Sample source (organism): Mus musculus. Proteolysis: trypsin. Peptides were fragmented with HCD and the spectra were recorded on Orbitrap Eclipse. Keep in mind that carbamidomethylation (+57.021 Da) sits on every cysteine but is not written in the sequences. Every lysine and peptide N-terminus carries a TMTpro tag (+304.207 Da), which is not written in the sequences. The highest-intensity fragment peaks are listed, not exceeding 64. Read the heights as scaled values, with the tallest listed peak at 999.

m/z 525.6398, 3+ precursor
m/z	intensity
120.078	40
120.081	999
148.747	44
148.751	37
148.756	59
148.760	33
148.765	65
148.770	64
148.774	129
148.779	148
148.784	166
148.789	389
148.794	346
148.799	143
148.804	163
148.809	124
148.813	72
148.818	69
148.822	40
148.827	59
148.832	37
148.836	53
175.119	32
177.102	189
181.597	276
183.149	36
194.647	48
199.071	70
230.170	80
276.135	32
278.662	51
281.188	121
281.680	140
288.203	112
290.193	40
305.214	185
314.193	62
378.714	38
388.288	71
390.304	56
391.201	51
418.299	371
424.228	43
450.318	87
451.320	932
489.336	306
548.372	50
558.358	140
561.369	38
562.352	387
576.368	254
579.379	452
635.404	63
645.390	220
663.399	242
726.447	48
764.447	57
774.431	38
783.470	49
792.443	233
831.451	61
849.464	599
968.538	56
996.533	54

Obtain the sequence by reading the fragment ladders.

For the precursor at m/z 525.6398 in charge state 3+, the neutral mass is 1573.898 Da.

y ladder, starting at 19.018 for water plus a proton, read from the C-terminus:
y1 451.320: +432.302 = K(+304.21)
y2 579.379: +128.059 = Q
y3 726.447: +147.068 = F
y4 783.470: +57.023 = G
Interval from the last y ion to the full peptide (MH+): 791.43 = residues left unassigned

Stepping through the b ions from the N-terminus, beginning from a proton (1.007):
b1 418.299: +417.292 = L/I with the terminal +304.21
b2 489.336: +71.037 = A
b3 576.368: +87.032 = S
b4 663.399: +87.031 = S
b5 792.443: +129.044 = E
b6 849.464: +57.021 = G
b7 996.533: +147.069 = F
Gap from the last b ion to MH+ - H2O: 560.36 = perhaps K(+304.21) + Q (order unknown)

For the matched peptide, LASSEGFQK, the calculated mass is 1573.896 Da. The ladders do not distinguish L from I.

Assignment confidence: 99%
Explained peaks:
immonium F	120.081
FQ internal	276.135
y2-NH3(2+)	281.680
y2(2+)	290.193
intact tag	305.214
a1	390.304
b1	418.299
y1	451.320
b2	489.336
a3	548.372
b3-H2O	558.358
y2-H2O	561.369
y2-NH3	562.352
b3	576.368
y2	579.379
a4	635.404
b4-H2O	645.390
b4	663.399
y3	726.447
a5	764.447
b5-H2O	774.431
y4	783.470
b5	792.443
b6-H2O	831.451
b6	849.464
a7	968.538
b7	996.533